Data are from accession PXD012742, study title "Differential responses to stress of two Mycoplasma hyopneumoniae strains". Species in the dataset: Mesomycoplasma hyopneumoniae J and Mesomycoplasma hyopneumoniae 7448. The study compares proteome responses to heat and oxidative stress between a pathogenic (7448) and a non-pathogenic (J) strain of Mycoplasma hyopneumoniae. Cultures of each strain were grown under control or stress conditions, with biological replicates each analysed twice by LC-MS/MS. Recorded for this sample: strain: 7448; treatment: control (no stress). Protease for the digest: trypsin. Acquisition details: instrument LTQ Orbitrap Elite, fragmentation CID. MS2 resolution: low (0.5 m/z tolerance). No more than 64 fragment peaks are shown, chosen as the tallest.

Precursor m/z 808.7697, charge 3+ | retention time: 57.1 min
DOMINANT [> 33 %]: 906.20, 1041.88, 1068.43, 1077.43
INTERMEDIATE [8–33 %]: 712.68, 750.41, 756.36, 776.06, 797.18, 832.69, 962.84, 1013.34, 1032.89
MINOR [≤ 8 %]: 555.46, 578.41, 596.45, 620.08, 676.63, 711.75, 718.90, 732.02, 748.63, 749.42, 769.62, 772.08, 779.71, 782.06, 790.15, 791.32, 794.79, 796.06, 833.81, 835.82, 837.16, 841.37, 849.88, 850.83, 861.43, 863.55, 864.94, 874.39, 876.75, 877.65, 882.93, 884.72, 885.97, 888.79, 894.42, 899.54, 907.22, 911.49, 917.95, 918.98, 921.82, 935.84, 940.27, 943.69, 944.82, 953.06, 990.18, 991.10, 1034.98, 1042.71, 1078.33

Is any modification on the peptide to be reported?
No, there is none to report.

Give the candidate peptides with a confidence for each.
1. TGIAGTLFLQALESRLDNSVYR, 99%

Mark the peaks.
776.06 y13 2+ | 832.69 y14 2+ | 906.20 y15 2+ | 962.84 y16 2+ | 1013.34 y17 2+ | 1041.88 y18 2+ | 1077.43 y19 2+ | 756.36 y20 3+ | 750.41 y20-H2O 3+ or y20-NH3 3+ | 1032.89 y18-H2O 2+ or y18-NH3 2+

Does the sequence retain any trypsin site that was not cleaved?
The chain stayed uncut after R15, which makes 1.

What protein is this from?
Small ribosomal subunit protein uS4 (rpsD, Q4A9B0, Mesomycoplasma hyopneumoniae), residues 81 to 102.